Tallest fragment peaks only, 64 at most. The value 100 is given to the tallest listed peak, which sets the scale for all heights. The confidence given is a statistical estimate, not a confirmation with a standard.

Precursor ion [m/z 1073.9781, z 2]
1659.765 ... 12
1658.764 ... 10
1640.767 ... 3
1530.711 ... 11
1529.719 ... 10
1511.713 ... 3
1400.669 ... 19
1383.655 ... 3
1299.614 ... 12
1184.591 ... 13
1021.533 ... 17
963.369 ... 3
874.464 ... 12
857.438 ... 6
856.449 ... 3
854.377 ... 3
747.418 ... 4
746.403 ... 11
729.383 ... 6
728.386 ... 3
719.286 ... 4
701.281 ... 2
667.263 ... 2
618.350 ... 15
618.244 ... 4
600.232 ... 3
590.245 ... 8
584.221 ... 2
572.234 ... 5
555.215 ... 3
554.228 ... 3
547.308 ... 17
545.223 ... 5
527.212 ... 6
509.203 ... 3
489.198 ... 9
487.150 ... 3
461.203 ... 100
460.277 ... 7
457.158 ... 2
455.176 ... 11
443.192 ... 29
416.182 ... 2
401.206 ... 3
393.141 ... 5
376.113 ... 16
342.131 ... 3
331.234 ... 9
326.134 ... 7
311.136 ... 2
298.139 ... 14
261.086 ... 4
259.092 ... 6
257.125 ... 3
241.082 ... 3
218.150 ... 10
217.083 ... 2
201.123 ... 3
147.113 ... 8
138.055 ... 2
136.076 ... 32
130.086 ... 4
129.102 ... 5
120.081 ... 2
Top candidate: YDDIEETN(-17.03)YFQQASELAK - 70%; none of these - 30%
Annotated peaks: 136.076 is imm Y | 547.308 is y5 | 1021.533 is y9 | 376.113 is b3-H2O | 618.350 is y6 | 1184.591 is y10 | 874.464 is y8 | 746.403 is y7 | 218.150 is y2 | 331.234 is y3 | 489.198 is b4-H2O | 147.113 is y1 | 460.277 is y4 | 729.383 is y7-NH3 | 857.438 is y8-NH3 | 129.102 is y1-H2O | 261.086 is b2-H2O | 618.244 is b5-H2O | 130.086 is y1-NH3 | 401.206 is internal ASEL | 201.123 is y2-NH3 | 509.203 is internal TN(-17.03)YF | 1511.713 is y13 | 1640.767 is y14 | 963.369 is b8 | 728.386 is y7-H2O | 856.449 is y8-H2O | 457.158 is internal EETN(-17.03) | 120.081 is imm F

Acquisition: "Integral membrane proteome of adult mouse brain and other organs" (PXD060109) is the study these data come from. The biological material was derived from Mus musculus. The sample: genotype: wild type; material: heart; extract: integral membrane fraction (carbonate-extracted); time: adult. The sample was digested using trypsin.